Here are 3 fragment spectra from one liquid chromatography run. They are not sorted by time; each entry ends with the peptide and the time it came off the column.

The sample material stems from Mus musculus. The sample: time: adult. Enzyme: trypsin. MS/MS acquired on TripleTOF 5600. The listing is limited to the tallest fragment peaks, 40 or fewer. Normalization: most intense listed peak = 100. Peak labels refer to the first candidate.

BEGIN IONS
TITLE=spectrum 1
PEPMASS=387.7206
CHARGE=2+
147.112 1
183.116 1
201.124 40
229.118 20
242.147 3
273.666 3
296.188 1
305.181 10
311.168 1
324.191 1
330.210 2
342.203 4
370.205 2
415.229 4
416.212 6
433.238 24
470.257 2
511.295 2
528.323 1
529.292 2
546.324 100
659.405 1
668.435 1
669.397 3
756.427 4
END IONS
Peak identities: 147.112 is y1, 201.124 is a2, 229.118 is b2, 242.147 is internal LQ, 273.666 is y5^2, 305.181 is y3, 324.191 is b3-H2O, 330.210 is y6^2, 342.203 is b3, 415.229 is y4-H2O, 416.212 is y4-NH3, 433.238 is y4, 470.257 is b4, 529.292 is y5-NH3, 546.324 is y5, 659.405 is y6
Top candidate: DLLQSAK (near certain)
RT (min): 25.8

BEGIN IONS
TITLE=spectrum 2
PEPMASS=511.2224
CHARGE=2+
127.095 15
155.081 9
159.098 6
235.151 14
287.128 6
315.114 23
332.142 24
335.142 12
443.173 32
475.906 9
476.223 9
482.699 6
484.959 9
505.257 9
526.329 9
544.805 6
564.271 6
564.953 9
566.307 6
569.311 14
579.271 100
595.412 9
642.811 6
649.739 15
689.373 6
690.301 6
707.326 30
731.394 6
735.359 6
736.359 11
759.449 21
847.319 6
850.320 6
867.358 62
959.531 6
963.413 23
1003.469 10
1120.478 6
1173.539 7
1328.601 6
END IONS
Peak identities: 155.081 is b2, 315.114 is b3, 443.173 is b4, 579.271 is y4, 690.301 is y5-NH3, 707.326 is y5, 847.319 is b7, 850.320 is y6-NH3, 867.358 is y6
Top candidate: GPC(cam)QPFC(cam)R (near certain)
RT (min): 23.2

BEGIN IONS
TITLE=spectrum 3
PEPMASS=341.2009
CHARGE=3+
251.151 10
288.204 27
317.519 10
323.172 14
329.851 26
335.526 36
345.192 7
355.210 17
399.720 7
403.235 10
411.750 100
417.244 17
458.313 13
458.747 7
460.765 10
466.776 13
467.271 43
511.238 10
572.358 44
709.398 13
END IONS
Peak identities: 251.151 is internal IH, 288.204 is y2, 335.526 is p-NH3^3, 355.210 is y6^2, 403.235 is y7-NH3^2, 411.750 is y7^2, 458.313 is y4, 467.271 is y8-NH3^2, 572.358 is y5, 709.398 is y6
Top candidate: AQIHNGILR (near certain)
RT (min): 20.2